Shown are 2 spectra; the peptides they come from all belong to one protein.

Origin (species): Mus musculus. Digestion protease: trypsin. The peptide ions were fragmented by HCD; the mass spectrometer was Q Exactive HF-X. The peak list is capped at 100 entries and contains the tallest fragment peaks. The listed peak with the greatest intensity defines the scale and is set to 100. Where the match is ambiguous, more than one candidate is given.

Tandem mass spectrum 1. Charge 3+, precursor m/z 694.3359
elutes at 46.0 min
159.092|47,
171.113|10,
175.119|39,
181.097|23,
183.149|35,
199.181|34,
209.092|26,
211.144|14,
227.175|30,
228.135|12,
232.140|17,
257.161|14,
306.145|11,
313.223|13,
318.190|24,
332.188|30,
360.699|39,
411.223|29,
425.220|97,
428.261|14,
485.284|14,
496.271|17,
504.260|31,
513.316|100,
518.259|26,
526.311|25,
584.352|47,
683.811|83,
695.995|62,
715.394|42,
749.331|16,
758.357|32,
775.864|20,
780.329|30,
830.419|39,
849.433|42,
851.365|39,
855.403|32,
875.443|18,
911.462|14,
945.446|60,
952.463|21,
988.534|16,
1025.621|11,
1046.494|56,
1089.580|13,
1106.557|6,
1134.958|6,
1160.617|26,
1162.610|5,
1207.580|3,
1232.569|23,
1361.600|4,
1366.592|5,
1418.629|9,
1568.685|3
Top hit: RLQAGHGEWTDDMAPALGR (prob. 99%)
Marked peaks:
ion	m/z
imm W	159.092
LG internal	171.113
y1	175.119
y2	232.140
y5^2	257.161
b6^2	332.188
b7^2	360.699
b8^2	425.220
y5	513.316
b9^2	518.259
b5	526.311
y6	584.352
b12^2	683.811
y7	715.394
b13^2	749.331
y8	830.419
b8	849.433
y9	945.446
y10	1046.494
y11	1232.569
y13	1418.629
b14	1568.685
Apparently also in the isolation window: ILATIEDLDQKK (2+), giving b2 227.175, y7 875.443, y8 988.534, y9 1089.580, y10 1160.617

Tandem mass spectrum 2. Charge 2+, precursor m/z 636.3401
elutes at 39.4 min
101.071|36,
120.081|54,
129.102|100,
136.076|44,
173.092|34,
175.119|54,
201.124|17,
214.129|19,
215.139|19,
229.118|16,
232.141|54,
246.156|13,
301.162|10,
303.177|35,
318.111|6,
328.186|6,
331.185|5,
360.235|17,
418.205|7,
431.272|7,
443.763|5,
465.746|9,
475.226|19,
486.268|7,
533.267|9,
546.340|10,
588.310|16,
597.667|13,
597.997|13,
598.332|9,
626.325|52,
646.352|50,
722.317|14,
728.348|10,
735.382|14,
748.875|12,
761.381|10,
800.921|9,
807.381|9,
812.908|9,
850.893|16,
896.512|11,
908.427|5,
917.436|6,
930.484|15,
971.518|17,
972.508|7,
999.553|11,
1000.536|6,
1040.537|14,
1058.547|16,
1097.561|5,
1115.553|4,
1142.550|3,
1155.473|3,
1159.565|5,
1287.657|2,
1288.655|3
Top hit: GRSPLDLATEGR (prob. 99%)
Marked peaks:
ion	m/z
y1	175.119
b2	214.129
y2	232.141
b3	301.162
y5	533.267
a6	598.332
b6	626.325
y6	646.352
y7	761.381
y9	971.518
b10	1040.537
y10	1058.547
b11	1097.561

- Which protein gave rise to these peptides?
  E3 ubiquitin-protein ligase MIB2 (Mib2, Q8R516).

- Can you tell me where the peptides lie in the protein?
  RLQAGHGEWTDDMAPALGR (345-363), GRSPLDLATEGR (786-797).

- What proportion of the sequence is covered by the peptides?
  Residue count: 31 covered of 973 total (3%).